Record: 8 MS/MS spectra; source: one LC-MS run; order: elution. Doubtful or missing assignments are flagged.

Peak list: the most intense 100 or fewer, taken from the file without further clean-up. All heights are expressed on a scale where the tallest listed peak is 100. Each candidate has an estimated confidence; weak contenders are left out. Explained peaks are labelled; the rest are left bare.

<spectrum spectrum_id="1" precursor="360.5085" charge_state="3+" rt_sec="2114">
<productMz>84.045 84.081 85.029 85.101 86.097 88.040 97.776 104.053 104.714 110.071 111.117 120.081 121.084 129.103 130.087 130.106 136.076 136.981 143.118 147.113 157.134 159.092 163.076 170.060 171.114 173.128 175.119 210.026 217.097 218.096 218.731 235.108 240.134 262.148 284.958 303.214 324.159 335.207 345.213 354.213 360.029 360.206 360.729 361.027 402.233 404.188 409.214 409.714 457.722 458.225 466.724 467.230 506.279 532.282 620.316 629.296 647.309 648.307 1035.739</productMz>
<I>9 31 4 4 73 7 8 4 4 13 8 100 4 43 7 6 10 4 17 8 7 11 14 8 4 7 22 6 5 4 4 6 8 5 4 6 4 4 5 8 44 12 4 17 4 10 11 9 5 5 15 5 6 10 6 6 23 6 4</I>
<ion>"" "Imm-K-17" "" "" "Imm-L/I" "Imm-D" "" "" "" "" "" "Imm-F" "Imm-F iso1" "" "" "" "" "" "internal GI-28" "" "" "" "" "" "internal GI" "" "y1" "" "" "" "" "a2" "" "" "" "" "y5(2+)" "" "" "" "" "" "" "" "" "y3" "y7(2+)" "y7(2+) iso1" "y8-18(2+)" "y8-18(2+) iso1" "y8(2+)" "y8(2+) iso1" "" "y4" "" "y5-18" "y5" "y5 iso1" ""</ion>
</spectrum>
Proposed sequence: FDGIDKNDR
Assignment confidence: firm

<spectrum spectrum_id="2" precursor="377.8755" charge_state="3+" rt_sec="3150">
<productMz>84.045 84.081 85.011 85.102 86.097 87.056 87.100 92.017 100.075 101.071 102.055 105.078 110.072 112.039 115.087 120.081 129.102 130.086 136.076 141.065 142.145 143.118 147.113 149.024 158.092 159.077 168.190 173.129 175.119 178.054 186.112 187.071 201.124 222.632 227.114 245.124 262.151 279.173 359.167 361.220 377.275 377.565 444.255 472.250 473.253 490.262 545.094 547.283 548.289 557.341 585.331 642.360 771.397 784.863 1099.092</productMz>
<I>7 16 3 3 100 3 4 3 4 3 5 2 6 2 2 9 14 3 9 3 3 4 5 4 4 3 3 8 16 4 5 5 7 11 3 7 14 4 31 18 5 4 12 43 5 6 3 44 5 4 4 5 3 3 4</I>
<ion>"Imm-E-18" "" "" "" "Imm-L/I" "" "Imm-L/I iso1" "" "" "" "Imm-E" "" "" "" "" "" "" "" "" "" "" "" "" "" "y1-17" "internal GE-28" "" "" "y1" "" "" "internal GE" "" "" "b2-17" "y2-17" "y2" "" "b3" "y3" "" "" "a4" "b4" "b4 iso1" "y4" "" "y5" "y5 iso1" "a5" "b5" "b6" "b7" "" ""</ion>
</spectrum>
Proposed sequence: SRDIIGEVSR
Assignment confidence: firm

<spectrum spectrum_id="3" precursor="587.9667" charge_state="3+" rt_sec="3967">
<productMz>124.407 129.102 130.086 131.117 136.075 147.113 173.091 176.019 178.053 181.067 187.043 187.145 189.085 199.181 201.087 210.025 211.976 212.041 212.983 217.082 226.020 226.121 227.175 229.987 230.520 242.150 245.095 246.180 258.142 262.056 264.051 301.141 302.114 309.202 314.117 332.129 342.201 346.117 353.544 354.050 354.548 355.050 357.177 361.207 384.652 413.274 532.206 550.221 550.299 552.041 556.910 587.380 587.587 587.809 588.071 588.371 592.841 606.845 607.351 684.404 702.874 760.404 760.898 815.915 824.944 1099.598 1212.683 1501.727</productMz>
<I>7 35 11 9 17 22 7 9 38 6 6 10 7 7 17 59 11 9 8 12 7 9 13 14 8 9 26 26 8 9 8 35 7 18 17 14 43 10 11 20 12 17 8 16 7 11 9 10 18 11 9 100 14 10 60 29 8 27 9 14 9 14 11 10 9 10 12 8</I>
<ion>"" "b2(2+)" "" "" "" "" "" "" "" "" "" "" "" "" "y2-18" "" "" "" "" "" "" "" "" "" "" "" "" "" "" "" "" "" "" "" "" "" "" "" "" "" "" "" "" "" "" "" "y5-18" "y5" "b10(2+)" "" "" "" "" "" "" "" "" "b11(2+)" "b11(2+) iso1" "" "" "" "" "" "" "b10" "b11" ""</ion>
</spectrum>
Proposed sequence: KKVVIADC[Carbamidomethyl]GQLPM[Oxidation]SEA
Assignment confidence: tentative

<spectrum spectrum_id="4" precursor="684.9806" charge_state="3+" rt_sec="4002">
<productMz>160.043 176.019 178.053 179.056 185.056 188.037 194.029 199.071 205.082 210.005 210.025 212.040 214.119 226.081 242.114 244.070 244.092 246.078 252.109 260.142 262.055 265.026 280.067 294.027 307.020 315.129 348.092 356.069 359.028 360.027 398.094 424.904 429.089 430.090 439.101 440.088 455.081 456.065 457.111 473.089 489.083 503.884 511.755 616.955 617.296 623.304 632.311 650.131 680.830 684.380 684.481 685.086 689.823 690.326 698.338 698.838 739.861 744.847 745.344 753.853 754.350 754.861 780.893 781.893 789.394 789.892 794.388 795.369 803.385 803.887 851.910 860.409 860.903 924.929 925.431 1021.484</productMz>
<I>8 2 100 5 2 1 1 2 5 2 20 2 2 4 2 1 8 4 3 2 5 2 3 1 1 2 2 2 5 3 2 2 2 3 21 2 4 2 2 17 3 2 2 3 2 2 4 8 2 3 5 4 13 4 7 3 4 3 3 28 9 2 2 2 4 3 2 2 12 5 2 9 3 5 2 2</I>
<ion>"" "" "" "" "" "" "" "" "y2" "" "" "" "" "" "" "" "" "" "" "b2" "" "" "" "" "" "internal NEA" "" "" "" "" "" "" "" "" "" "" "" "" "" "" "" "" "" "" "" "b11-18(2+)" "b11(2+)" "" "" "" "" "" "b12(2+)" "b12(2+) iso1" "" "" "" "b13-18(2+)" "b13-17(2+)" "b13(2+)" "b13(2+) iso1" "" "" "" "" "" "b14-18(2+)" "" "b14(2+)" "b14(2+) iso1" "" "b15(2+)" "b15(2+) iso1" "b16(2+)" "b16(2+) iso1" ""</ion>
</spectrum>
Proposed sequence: KMENLRPYSGSDQVNEAD
Assignment confidence: good

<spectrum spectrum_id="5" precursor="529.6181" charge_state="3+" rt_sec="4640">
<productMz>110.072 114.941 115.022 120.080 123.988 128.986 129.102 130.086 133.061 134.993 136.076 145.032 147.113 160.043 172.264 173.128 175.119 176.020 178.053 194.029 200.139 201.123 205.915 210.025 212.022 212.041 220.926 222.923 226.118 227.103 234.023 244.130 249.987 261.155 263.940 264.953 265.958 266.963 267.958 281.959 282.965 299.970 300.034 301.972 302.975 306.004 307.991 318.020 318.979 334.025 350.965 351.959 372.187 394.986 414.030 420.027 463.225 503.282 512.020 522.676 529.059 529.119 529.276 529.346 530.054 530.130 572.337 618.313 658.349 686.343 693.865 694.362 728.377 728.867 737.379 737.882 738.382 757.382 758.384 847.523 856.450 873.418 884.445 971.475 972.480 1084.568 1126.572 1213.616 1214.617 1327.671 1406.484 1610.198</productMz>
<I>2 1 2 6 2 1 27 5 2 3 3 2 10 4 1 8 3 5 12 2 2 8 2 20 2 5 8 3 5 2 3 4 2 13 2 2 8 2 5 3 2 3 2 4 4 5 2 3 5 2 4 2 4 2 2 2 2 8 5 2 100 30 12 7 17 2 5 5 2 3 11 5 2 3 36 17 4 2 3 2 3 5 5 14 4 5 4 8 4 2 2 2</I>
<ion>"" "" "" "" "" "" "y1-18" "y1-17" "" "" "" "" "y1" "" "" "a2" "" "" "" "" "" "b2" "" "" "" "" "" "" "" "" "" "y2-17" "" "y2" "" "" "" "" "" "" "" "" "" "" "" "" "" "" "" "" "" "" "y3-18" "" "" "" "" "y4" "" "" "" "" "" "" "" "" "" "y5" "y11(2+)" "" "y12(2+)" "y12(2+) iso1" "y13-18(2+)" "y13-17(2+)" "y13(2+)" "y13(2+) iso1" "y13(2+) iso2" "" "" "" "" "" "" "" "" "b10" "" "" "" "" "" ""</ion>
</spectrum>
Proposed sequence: ISAERIEAVDLENK
Assignment confidence: firm

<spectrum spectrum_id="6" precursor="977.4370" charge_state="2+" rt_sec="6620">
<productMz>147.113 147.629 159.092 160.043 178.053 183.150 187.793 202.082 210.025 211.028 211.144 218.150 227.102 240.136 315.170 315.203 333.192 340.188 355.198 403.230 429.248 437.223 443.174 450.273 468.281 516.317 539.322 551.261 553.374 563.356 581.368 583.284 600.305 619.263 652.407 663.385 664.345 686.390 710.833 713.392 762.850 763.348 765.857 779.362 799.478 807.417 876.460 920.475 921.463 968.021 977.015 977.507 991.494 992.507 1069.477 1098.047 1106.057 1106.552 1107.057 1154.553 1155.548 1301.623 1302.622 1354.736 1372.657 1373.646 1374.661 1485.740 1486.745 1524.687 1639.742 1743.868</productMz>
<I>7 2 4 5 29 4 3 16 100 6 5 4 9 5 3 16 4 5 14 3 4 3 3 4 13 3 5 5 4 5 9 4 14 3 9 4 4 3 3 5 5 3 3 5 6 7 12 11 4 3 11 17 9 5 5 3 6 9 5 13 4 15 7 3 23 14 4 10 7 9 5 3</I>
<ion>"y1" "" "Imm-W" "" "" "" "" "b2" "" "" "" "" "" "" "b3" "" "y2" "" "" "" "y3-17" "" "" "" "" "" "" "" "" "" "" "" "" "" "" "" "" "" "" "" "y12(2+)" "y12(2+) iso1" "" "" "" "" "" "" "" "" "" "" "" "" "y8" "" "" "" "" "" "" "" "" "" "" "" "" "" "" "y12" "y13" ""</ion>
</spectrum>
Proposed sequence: SNIDPTEQYSDEEIWK
Assignment confidence: good
Probable co-eluting peptide: IPEKLAFYDYIGNNPAK (2+, m/z 977.01): b2 211.144; y2 218.150; y3 315.203; b3 340.188; b4 468.281; b5 581.368; b6 652.407; y7 713.392; b7 799.478; y8 876.460; y10 1154.553; y11 1301.623; y12 1372.657; y13 1485.740

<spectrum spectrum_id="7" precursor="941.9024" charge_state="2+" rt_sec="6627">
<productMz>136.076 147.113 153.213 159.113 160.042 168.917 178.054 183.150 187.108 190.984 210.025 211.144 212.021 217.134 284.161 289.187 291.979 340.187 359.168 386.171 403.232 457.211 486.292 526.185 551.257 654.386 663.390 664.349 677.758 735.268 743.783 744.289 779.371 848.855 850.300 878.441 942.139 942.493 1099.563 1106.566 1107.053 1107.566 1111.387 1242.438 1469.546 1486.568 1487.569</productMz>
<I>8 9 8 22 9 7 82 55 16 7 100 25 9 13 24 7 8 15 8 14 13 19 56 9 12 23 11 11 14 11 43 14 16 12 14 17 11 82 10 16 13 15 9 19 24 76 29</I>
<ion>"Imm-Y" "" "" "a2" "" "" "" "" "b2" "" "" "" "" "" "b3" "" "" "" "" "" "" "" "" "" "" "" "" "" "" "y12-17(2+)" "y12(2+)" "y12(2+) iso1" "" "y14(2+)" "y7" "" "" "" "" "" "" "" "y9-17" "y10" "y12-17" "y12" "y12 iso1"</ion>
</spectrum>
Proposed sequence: SVPLPFNYDEDDDKDN
Assignment confidence: good

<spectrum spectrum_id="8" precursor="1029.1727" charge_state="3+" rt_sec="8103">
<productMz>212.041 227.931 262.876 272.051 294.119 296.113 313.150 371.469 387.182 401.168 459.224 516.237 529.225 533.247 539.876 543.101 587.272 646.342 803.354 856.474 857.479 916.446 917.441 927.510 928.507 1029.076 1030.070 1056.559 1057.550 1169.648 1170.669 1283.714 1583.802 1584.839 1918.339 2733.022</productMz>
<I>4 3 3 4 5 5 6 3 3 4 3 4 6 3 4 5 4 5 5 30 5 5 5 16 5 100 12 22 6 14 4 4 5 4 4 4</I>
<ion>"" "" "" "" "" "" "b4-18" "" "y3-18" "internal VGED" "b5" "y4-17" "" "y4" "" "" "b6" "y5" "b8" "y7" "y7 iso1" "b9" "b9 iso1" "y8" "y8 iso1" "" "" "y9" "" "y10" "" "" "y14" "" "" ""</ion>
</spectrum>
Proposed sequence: SATAQQSEIETEQVGEDLLEAPLLQEEK
Assignment confidence: good

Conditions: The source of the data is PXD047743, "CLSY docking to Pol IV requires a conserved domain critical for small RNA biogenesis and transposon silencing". The sample was taken from Arabidopsis thaliana. Recorded for this sample: material: flowers, immunoprecipitated. Protein cleavage by trypsin. The instrument in this experiment was Q Exactive.